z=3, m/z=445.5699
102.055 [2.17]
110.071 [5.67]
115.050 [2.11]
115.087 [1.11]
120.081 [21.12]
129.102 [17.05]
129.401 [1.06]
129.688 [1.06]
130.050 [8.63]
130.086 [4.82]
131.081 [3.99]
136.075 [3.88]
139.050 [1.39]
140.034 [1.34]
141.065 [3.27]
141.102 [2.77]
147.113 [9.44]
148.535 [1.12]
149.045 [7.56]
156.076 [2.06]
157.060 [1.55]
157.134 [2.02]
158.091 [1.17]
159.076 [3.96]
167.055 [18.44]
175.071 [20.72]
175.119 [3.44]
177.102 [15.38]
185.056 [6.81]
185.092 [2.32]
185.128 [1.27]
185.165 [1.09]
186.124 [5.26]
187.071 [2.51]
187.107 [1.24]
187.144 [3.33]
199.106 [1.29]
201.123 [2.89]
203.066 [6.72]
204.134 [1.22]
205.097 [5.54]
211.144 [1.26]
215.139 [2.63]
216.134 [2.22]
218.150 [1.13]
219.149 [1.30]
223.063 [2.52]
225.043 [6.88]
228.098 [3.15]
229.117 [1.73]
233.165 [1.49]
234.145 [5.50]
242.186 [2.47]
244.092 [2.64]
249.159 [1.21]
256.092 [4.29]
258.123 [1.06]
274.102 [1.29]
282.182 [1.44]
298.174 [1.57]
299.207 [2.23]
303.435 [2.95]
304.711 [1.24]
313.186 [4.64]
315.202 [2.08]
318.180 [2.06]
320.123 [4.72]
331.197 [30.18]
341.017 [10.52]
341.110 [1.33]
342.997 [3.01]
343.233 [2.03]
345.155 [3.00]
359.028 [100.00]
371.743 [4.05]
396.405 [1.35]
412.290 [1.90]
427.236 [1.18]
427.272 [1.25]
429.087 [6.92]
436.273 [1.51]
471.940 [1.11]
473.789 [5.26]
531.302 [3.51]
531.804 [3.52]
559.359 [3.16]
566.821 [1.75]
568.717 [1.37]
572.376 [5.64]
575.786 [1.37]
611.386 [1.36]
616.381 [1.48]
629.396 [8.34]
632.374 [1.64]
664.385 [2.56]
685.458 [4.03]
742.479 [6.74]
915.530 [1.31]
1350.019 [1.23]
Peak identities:
147.113	y1 +K
234.145	y2 +S
331.197	y3 +P
629.396	y5 +K(cam)I
315.202	y5++
742.479	y6 +L
371.743	y6++
473.789	y8++ +GF
531.302	y9++ +D
566.821	y10++ +A
203.066	b2 +DS
274.102	b3 +A
129.102	y1-H2O
130.086	y1-NH3
216.134	y2-H2O
313.186	y3-H2O
611.386	y5-H2O
436.273	y7-H2O++
185.056	b2-H2O
256.092	b3-H2O
175.071	a2
244.092	internal ADG
298.174	internal IPS
318.180	internal GFL
320.123	internal DGF
412.290	internal LK(cam)I
559.359	internal FLK(cam)I
120.081	immonium F
531.804	y9++ M+1
Peptide matches:
* DSADGFLK(cam)IPSK (likely, 75%)

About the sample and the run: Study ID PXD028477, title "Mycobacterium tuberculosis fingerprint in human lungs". The study covers Homo sapiens and Mycobacterium tuberculosis H37Rv. The sample: material: exhaled breath condensate; extract: total protein, trypsin digest. Proteins were proteolysed with trypsin. Mass spectrometer: Q Exactive HF-X.